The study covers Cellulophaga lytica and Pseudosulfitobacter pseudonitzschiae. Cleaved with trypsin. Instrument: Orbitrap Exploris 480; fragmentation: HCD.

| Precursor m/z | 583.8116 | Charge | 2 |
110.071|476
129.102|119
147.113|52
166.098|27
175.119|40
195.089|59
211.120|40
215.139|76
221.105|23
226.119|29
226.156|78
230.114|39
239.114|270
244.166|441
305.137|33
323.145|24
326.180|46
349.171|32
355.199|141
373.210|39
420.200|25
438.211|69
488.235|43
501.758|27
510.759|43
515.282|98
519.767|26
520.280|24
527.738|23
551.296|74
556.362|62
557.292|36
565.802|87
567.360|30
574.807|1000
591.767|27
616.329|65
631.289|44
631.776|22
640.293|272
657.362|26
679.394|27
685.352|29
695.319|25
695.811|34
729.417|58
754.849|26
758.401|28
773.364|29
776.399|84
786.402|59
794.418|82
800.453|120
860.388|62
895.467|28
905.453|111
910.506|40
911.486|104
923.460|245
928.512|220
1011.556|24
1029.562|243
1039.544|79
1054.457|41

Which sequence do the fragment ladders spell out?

The precursor has m/z 583.8116 and charge 2+, which gives a neutral mass of 1165.609 Da.

y series, reading in from the C-terminus, initial value water plus a proton (19.018):
y1 147.113: +128.095 = K
y2 244.166: +97.053 = P
y3 373.210: +129.044 = E
y4 488.235: +115.025 = D
y5 616.329: +128.094 = K
y6 729.417: +113.088 = L/I
y7 800.453: +71.036 = A
y8 928.512: +128.059 = Q
y9 1029.562: +101.050 = T
Delta mass, final y ion to intact peptide (MH+): 137.05 = H

With a proton (1.007) as the starting point, the b ladder from the N-terminus reads:
b2 239.114: +238.107 = a gap, perhaps H + T
b4 438.211: +199.097 = a gap, perhaps A + Q
b5 551.296: +113.085 = L/I
b6 679.394: +128.098 = K
b7 794.418: +115.024 = D
b8 923.460: +129.042 = E
The last b ion falls 225.15 short of MH+ minus water, which corresponds to a gap, perhaps K + P

Peptide match HTQALKDEPK; calc. mass 1165.609 Da. Telling L from I takes more than these masses.

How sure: secure, 99%
Fragment annotation: prec-H2O 2+ at 574.807, immonium H at 110.071, y2 at 244.166, b2 at 239.114, b8 at 923.460, y9 at 1029.562, y8 at 928.512, y3-H2O at 355.199, y7 at 800.453, y1-H2O at 129.102, b8-H2O at 905.453, y8-NH3 at 911.486, y9 2+ at 515.282, b7-H2O at 776.399, b7 at 794.418, y2-H2O at 226.156, b5 at 551.296, b4 at 438.211, y5 at 616.329, y6 at 729.417, y1 at 147.113, y4 at 488.235, b9 2+ at 510.759, y8-H2O at 910.506, a2 at 211.120, y3 at 373.210, int. TQ at 230.114, a8 at 895.467, b6 at 679.394, b9-H2O 2+ at 501.758, b4-H2O at 420.200, y9-H2O at 1011.556, b2-H2O at 221.105